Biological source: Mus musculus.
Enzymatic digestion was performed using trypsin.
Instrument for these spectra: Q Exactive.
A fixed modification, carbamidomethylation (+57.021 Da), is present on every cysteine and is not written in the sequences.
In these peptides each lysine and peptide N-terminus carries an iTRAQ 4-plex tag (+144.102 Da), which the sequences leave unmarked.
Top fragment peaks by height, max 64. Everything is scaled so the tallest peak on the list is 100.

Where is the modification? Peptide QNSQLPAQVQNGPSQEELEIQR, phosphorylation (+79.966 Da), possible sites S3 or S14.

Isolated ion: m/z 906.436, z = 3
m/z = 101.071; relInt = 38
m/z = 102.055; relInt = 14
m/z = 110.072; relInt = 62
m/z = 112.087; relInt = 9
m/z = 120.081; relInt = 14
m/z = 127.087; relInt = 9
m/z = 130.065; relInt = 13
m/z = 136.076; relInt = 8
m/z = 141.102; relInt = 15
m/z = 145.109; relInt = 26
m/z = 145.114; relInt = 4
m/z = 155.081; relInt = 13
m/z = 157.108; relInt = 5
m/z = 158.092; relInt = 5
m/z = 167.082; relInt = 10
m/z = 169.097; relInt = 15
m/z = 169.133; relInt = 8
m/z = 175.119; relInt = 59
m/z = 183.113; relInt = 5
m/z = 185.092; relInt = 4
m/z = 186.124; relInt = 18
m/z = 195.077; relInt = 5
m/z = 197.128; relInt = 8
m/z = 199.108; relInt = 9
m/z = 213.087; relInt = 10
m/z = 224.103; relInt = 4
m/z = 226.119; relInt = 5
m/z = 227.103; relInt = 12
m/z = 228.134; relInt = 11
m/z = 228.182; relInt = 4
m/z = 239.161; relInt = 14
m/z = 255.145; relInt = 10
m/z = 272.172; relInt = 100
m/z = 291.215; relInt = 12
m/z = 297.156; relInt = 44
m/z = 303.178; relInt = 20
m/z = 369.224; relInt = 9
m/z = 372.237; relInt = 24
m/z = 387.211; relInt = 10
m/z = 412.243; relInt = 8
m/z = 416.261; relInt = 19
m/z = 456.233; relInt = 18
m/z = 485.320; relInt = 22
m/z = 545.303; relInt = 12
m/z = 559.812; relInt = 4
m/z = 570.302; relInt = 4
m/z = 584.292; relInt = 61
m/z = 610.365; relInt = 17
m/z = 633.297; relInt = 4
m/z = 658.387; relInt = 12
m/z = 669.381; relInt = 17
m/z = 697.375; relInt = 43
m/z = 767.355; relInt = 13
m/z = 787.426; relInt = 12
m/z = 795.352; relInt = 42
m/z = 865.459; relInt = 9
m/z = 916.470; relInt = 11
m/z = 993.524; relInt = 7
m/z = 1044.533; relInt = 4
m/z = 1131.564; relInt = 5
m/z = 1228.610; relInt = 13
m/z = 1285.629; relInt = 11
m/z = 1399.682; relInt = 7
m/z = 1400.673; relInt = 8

There is a fit between y10 at 1228.610, y11 at 1285.629 and y12 at 1399.682 and S3, and none between y10 at 1228.610, y11 at 1285.629 and y12 at 1399.682 and S14. QNS[+79.9663]QLPAQVQNGPSQEELEIQR, modified at S3.

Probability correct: 99%
Annotated peaks:
101.071 Imm-Q
102.055 Imm-E
112.087 Imm-R-NH3
145.109 tag ion
157.108 y1-H2O
158.092 y1-NH3
175.119 y1
297.156 internal PAQ
303.178 y2
387.211 b2
416.261 y3
456.233 b3-H3PO4
545.303 y4
584.292 b4-H3PO4
658.387 y5
697.375 b5-H3PO4
767.355 a5
787.426 y6
795.352 b5
865.459 b7-H3PO4
916.470 y7
993.524 b8-H3PO4
1044.533 y8
1131.564 y9
1228.610 y10
1285.629 y11
1399.682 y12
1400.673 y12 iso1